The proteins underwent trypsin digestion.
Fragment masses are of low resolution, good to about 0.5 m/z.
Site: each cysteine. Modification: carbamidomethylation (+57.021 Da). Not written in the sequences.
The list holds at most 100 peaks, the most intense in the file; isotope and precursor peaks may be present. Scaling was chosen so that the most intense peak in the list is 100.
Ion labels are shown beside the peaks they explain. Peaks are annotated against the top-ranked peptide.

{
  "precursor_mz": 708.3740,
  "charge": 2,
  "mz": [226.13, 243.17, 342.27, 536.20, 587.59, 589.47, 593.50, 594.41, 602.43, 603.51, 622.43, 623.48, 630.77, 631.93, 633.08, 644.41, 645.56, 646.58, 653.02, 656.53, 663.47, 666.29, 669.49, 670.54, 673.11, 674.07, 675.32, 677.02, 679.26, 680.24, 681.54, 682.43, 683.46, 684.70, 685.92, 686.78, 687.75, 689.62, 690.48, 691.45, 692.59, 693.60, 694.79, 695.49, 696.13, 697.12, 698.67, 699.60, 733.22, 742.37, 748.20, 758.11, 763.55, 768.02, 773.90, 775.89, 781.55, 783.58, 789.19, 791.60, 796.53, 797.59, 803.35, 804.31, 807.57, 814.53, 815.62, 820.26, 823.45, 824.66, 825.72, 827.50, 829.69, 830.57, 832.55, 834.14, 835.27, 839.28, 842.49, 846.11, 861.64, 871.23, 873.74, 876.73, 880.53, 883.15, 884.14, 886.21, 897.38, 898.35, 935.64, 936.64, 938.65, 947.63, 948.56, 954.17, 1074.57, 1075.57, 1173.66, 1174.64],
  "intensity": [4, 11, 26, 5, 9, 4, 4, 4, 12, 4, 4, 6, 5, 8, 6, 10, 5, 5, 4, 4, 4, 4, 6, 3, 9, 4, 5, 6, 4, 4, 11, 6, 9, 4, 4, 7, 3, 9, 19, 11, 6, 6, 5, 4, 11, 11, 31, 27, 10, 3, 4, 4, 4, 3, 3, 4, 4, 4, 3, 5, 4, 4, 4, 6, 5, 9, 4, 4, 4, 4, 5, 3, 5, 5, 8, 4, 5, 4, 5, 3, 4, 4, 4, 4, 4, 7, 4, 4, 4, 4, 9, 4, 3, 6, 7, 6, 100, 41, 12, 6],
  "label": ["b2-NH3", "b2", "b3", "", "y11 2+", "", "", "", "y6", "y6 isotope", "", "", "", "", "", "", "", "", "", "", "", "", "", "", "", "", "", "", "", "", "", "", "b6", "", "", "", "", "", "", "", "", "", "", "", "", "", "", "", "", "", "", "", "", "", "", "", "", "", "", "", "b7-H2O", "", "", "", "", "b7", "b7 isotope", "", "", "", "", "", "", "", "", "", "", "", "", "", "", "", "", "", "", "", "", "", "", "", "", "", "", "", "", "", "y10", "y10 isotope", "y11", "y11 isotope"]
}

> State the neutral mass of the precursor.
Computed: 1414.733 Da. Method: (m/z − 1.00728) × 2.

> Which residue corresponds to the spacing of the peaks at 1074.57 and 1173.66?
It works out to 99.09, which fits valine (V) (residue mass 99.07).

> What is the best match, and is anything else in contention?
NQVPMLMGPLSTK (0.95)

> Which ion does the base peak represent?
It is y10 at m/z 1074.57: the last 10 residues (PMLMGPLSTK), charge 1+.

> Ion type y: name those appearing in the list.
y6, y10 and y11.

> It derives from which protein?
Diacylglycerol kinase (A0A8W8NDS3), residues 948 to 960; the same sequence is also encoded elsewhere (other genes: 2).

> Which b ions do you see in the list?
b2, b3, b6 and b7.